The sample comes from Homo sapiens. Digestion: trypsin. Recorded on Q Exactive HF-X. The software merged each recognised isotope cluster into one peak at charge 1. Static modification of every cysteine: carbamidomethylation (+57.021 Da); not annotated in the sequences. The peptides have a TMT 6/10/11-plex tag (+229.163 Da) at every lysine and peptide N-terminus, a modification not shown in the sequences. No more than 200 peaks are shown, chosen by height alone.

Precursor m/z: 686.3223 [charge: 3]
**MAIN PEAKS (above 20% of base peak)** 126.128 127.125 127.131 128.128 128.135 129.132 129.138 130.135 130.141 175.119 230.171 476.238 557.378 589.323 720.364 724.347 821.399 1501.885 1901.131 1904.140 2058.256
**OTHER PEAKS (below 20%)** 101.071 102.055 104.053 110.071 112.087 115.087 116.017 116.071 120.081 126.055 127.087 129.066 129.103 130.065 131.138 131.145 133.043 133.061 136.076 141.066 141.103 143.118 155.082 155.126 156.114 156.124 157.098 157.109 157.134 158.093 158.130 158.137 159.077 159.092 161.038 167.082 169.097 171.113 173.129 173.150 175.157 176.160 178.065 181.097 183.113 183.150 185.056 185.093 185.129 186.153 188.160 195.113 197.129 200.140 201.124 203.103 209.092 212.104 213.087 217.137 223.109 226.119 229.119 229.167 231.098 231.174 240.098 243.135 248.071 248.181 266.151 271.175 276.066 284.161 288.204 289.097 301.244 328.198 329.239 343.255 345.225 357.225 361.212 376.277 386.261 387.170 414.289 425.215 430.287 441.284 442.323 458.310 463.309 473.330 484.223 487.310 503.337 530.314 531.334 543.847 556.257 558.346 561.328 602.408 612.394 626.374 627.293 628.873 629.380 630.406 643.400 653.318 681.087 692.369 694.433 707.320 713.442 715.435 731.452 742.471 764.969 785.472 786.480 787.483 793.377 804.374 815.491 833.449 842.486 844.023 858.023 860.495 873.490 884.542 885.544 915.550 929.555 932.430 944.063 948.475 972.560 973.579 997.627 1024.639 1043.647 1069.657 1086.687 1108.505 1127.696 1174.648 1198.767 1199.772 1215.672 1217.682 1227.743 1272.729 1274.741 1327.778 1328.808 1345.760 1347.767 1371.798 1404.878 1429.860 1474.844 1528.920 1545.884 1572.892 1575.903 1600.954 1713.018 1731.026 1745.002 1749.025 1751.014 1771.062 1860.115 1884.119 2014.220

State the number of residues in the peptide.
Peptide length = 15 residues.

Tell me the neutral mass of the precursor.
Applying (m/z − 1.00728) × 3 yields 2055.945 Da.

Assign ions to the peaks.
immonium Q 101.071; immonium M 104.053; immonium R-NH3 112.087; tag reporter 126.128; tag reporter 127.125; tag reporter 127.131; tag reporter 128.128; tag reporter 128.135; tag reporter 129.132; tag reporter 129.138; tag reporter 130.135; tag reporter 130.141; tag reporter 131.138; tag reporter 131.145; immonium C(cam) 133.043; immonium Y 136.076; y1-H2O+ 157.109; y1-NH3+ 158.093; y1+ 175.119; whole tag 230.171; whole tag 13C 231.174; int. PPA 266.151; b1+ 361.212; int. PAMS 387.170; y3+ 425.215; b2+ 476.238; int. PPAMS 484.223; y4+ 556.257; a3+ 561.328; b3+ 589.323; y5+ 627.293; a4+ 692.369; y6-NH3+ 707.320; b4+ 720.364; y6+ 724.347; y7-NH3+ 804.374; y7+ 821.399; b5+ 833.449; y8-NH3+ 932.430; b6+ 948.475; b7+ 1108.505

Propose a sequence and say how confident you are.
MDLMIDCQPPAMSYR
Confidence: confident, 99%

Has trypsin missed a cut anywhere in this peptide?
Missed cleavages: none.

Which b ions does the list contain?
b1, b2, b3, b4, b5, b6 and b7.

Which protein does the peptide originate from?
Integrator complex subunit 9 (INTS9, Q9NV88), residues 486 to 500.

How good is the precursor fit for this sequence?
That is an error of -0.1 ppm, since the calculated m/z is 686.3224.